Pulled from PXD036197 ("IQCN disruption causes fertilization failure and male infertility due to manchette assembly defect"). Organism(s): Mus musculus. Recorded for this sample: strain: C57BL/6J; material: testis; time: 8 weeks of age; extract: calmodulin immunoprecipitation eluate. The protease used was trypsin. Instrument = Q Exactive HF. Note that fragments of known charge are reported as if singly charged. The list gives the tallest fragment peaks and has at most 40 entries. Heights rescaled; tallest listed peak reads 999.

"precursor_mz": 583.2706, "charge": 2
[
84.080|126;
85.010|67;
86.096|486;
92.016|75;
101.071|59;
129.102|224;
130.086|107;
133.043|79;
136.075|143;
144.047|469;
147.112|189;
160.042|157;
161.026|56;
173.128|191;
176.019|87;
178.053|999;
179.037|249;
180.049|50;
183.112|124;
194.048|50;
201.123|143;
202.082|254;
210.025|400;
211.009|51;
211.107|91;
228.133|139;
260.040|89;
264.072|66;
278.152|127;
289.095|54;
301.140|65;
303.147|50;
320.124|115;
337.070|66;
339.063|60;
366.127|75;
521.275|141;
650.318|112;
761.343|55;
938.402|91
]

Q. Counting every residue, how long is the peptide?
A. Length: 10 residues.

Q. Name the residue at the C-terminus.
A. K (lysine).

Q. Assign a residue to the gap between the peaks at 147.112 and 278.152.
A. Between the peaks lies a gap of 131.040, matching methionine (M), for which the residue mass is 131.040.

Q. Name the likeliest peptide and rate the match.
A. LNC[Carbamidomethyl]QEGSVMK - confident

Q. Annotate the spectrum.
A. 84.080: imm(K-NH3) | 86.096: imm(L/I) | 101.071: imm(Q) | 129.102: y1-H2O | 130.086: y1-NH3 | 133.043: imm(C(cam)) | 147.112: y1 | 211.107: b2-NH3 | 228.133: b2 | 278.152: y2 | 521.275: y5 | 650.318: y6 | 761.343: y7-NH3 | 938.402: y8

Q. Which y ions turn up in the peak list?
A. y1, y2, y5, y6 and y8.

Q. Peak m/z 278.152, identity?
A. m/z 278.152 is assigned as y2, that is, the last 2 residues (MK), charge 1+.

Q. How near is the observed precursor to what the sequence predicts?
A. The calculated m/z is 583.2706, so the error is -0.1 ppm.

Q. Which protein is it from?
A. Ly6/PLAUR domain containing 10 (Lypd10, Q810N3), residues 24 to 33.